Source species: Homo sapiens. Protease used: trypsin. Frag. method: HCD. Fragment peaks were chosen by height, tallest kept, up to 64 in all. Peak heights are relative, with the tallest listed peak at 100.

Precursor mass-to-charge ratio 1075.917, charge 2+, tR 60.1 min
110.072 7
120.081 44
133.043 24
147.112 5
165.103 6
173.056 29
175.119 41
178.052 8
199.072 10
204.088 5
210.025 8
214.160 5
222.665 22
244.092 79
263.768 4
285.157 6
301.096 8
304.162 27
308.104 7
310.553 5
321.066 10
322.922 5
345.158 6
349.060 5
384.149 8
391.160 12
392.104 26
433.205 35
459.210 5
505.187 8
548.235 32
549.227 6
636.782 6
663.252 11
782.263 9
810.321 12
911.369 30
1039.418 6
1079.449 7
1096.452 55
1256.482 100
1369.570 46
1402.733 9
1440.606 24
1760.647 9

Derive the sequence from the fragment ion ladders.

For the precursor at m/z 1075.917 in charge state 2+, the neutral mass is 2149.819 Da.

y fragments, read from the C-terminus, starting with one water and one proton (19.018):
y1 175.119: +156.101 = R
y2 304.162: +129.043 = E
y3 433.205: +129.043 = E
y4 548.235: +115.030 = D
y5 663.252: +115.017 = D
y6 810.321: +147.069 = F
y7 911.369: +101.048 = T
y8 1039.418: +128.049 = Q
y9 1096.452: +57.034 = G
y10 1256.482: +160.030 = C(+57.02)
y11 1369.570: +113.088 = L/I
y12 1440.606: +71.036 = A
End of the y ladder to MH+: 710.22 = a gap that this step does not resolve

b-ion ladder, read starting at the N-terminus, from a single proton (1.007):
b2 173.056: +172.049 = possibly D + G (order not shown)
b3 244.092: +71.036 = A
b4 391.160: +147.068 = F
b? 782.263: +391.103 = a gap that this step does not resolve

Across the two ladders, b 391.160 to the complement of y 1440.606: 320.07 = a gap consistent with C(+57.02) + C(+57.02)

So far the sequence reads <172.049>AF<320.07>ALC[+57.0215]GQTFDDEER, with masses in place of the unread parts. Read L as L or I.

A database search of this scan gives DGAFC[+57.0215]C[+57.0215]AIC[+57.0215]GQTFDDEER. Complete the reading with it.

172.049: DG, 172.048 by calculation
320.07: C[+57.0215]C[+57.0215], 320.061 by calculation
The whole peptide comes to 2149.814 Da, against 2149.819 measured.

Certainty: 0.99
Fragment assignments: 120.08 = imm F | 133.04 = imm C(cam) | 173.06 = b2 | 175.12 = y1 | 244.09 = b3 | 304.16 = y2 | 308.10 = int. FC[+57.0215] | 321.07 = int. C[+57.0215]C[+57.0215] | 345.16 = int. C[+57.0215]AI | 391.16 = b4 | 392.10 = int. C[+57.0215]C[+57.0215]A | 433.21 = y3 | 505.19 = int. C[+57.0215]C[+57.0215]AI | 548.24 = y4 | 663.25 = y5 | 782.26 = b7 | 810.32 = y6 | 911.37 = y7 | 1039.42 = y8 | 1096.45 = y9 | 1256.48 = y10 | 1369.57 = y11 | 1440.61 = y12 | 1760.65 = y14